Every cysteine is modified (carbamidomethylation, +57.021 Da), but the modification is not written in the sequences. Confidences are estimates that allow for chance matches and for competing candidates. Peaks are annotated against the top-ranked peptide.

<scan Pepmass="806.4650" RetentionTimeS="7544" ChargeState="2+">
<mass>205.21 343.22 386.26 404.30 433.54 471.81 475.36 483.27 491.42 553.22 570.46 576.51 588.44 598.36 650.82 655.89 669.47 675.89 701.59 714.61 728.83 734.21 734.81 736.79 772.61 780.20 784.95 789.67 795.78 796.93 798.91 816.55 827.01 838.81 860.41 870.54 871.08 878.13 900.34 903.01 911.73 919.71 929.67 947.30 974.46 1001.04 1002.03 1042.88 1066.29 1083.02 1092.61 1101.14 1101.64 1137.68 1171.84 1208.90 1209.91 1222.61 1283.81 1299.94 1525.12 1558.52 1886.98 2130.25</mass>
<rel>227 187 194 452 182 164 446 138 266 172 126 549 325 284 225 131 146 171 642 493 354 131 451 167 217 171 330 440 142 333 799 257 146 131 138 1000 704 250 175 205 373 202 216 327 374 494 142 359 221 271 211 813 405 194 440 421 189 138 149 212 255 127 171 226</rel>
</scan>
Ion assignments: 386.26 = y3-H2O | 404.30 = y3 | 475.36 = y4 | 570.46 = b5 | 588.44 = y5 | 650.82 = y11++ | 701.59 = y6 | 714.61 = y12++ | 816.55 = y7 | 911.73 = b8 | 929.67 = y8 | 1042.88 = y9 | 1171.84 = y10 | 1208.90 = b11 | 1209.91 = b11 13C | 1299.94 = y11
Peptide candidates:
- ALKQELLDILACPK [firm]
Chemical formula: C72H126N18O21S
Error: +5.5 ppm
Matched intensity: 28%
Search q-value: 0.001
Protein: UPF0434 protein dnl_32860 (dnl_32860, A0A975GH79)
Order not fixed by the main ion series: A1-L2, C12-K14

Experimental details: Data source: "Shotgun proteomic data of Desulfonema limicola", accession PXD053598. This sample is of Desulfonema limicola str. Jadebusen origin. Cell pellets lysed in urea/thiourea buffer, reduced, alkylated, trypsin in-solution digest; 1 µg peptides on nanoRSLC trap plus 25 cm C18 column, 240-min gradient, captive spray ESI positive, amaZon speed ETD ion trap, top-20 MS/MS. The proteins underwent trypsin digestion. Which instrument? Bruker Daltonics amaZon series. Fragment tolerance: 0.5 m/z.